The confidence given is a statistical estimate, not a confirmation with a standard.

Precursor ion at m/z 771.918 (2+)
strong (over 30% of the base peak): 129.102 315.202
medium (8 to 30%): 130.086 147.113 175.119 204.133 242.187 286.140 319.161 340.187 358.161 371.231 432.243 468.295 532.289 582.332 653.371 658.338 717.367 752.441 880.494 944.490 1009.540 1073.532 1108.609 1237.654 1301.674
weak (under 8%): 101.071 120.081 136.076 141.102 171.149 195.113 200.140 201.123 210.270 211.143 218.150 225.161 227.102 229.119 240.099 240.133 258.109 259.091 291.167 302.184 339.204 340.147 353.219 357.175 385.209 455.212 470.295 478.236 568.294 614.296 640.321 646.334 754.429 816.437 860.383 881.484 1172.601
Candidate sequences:
- LKEVEQVANPIM(+15.99)R: 99%
Modifications: oxidation on M12; Chemical formula: C66H115N19O21S; Backbone bonds with an ion: 10 of 12; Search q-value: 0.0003; Protein's organism: Phaeodactylum tricornutum
Labelled peaks: imm Q 101.071; y_1+ 175.119; b_2-NH3+ 225.161; b_2+ 242.187; int EVE-H2O 340.147; b_3-H2O+ 353.219; int VEQ 357.175; int EVE 358.161; b_3+ 371.231; b_4+ 470.295; y_4+ 532.289; y_5-CH4SO+ 582.332; y_5+ 646.334; y_6-CH4SO+ 653.371; y_6+ 717.367; y_7-CH4SO+ 752.441; y_7+ 816.437; b_8-NH3+ 880.494; y_8+ 944.490; y_9-CH4SO+ 1009.540; y_9+ 1073.532; b_10+ 1108.609; y_10+ 1172.601; y_11-CH4SO+ 1237.654; y_11+ 1301.674

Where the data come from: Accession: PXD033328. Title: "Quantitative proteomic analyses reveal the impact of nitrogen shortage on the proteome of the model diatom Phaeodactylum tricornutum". Organism(s): Phaeodactylum tricornutum. Experimental condition: strain: Pt1 CCMP2561; material: cells; time: 7 days. Digested with trypsin. Spectra were acquired by HCD fragmentation; the instrument was Q Exactive HF.